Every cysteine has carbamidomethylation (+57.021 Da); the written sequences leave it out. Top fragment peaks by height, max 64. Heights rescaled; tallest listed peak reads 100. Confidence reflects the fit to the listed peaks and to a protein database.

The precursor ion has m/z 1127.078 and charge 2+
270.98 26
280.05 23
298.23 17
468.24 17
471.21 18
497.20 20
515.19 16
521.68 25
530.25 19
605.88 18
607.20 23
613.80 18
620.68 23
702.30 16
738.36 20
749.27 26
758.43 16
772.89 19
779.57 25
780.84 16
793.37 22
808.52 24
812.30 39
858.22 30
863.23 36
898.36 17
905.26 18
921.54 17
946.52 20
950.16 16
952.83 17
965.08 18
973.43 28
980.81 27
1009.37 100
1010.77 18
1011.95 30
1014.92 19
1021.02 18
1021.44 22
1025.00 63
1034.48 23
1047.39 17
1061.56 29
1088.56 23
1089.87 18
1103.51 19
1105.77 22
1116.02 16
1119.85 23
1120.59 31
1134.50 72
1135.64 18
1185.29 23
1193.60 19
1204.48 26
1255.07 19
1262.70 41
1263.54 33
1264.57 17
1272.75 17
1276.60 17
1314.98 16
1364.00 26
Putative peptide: VLLDEVANHQTSTSVENQIR
Certainty: 90%
Competing matches: n/a
Modified residues: none
Formula: C94H157N29O35
Calculated monoisotopic mass: 2252.1397 Da
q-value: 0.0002
From protein: Beta-ketoacyl synthase (Tery_3821, Q10Y09)
Protein positions: 1459-1478
Species: Trichodesmium erythraeum
Order taken from the database: V1-L2, L3-H9, T11-S12, T13-S14, V15-E16, N17-R20
Annotated peaks:
1134.50 y10
1262.70 y11
1263.54 y11 M+1
973.43 b9-H2O
946.52 y8
530.25 y4
1021.02 y18++
1135.64 y10 M+1
298.23 a3
758.43 y6

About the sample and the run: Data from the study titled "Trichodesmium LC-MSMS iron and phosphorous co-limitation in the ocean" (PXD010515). The sample under study is from Trichodesmium erythraeum IMS101. Recorded for this sample: strain: IMS101. Proteins were cut into peptides with trypsin. MS used: Orbitrap Fusion. Fragments were measured at unit resolution, so match them within 0.5 m/z.